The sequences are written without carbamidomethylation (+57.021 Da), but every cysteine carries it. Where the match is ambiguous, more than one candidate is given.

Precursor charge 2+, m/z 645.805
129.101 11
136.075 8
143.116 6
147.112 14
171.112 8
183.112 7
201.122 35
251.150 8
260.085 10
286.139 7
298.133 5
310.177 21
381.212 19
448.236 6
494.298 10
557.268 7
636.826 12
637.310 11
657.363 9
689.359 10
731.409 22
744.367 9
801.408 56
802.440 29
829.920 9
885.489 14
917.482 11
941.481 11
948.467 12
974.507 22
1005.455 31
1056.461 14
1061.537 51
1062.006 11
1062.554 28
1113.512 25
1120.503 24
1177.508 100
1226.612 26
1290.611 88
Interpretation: IGDGM[+15.9949]GSYLAYK 0.99
Elemental formula: C57H87N13O19S
Intensity explained: 44%
Backbone bonds with an ion: 10 of 11
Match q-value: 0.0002
Precursor neutral mass: 1289.595 Da
Stretches of unproven order: G6-S7
Ions assigned:
129.101 11 y1-H2O
136.075 8 immonium Y
143.116 6 a2
147.112 14 y1
171.112 8 b2
183.112 7 ?
201.122 35 ?
251.150 8 ?
260.085 10 ?
286.139 7 b3
298.133 5 ?
310.177 21 y2
381.212 19 y3
448.236 6 ?
494.298 10 y4
557.268 7 ?
636.826 12 ?
637.310 11 ?
657.363 9 y5
689.359 10 ?
731.409 22 ?
744.367 9 ?
801.408 56 y7
802.440 29 ?
829.920 9 ?
885.489 14 ?
917.482 11 ?
941.481 11 ?
948.467 12 y8
974.507 22 ?
1005.455 31 y9
1056.461 14 ?
1061.537 51 ?
1062.006 11 ?
1062.554 28 ?
1113.512 25 y11-CH4SO
1120.503 24 y10
1177.508 100 y11
1226.612 26 ?
1290.611 88 ?

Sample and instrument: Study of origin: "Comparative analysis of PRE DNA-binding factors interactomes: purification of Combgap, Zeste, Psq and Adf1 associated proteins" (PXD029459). The sample under study is from Drosophila melanogaster. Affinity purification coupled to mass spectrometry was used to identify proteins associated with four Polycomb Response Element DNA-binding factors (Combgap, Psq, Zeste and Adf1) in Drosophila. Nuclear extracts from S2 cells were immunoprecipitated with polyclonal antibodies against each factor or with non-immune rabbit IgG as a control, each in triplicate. Sample conditions: strain: S2 cells; material: nuclear extract; extract: immunoprecipitation eluate. The proteins had been digested by trypsin. Instrument = Orbitrap Fusion Lumos.